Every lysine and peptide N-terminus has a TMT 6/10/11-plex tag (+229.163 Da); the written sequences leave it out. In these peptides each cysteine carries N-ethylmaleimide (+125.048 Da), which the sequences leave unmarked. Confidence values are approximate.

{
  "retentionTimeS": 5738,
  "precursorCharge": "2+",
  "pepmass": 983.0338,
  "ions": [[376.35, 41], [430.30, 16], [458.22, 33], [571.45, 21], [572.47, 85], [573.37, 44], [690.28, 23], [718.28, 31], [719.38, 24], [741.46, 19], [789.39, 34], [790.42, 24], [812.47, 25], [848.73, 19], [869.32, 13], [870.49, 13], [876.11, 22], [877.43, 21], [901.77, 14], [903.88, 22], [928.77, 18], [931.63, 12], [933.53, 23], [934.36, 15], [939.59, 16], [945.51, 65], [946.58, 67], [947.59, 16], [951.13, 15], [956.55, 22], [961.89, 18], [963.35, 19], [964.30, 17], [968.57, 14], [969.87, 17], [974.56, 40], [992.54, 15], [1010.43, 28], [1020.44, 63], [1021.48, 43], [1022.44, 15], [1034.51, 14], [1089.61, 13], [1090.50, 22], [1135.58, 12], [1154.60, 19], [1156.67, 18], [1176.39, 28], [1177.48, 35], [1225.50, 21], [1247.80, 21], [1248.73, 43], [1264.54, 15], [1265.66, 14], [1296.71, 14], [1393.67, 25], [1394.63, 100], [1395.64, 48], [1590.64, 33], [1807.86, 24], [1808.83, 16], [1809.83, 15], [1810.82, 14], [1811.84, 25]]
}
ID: CLFASGSPFEPVK
ID confidence: 99%
Calculated monoisotopic mass: 1964.0483 Da
Backbone bonds with an ion: 10 of 12
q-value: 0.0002
Species: Mus musculus
Precursor neutral mass: 1964.053 Da
Marked peaks: {"376.35": "y1", "430.30": "a1", "458.22": "b1", "571.45": "b2", "572.47": "y3", "690.28": "a3", "718.28": "b3", "789.39": "b4", "933.53": "b6", "934.36": "b6 isotope", "945.51": "y6", "1020.44": "b7", "1021.48": "b7 isotope", "1089.61": "y8", "1176.39": "y9", "1247.80": "y10", "1264.54": "b9", "1265.66": "b9 isotope", "1393.67": "b10", "1394.63": "y11", "1395.64": "y11 isotope"}

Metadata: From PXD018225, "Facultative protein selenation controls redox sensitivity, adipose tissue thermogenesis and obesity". The sample under study is from Mus musculus. The sample was digested using trypsin. The spectra come from LTQ Orbitrap Velos, and fragmentation was by CID. MS2 resolution: low (0.5 m/z tolerance).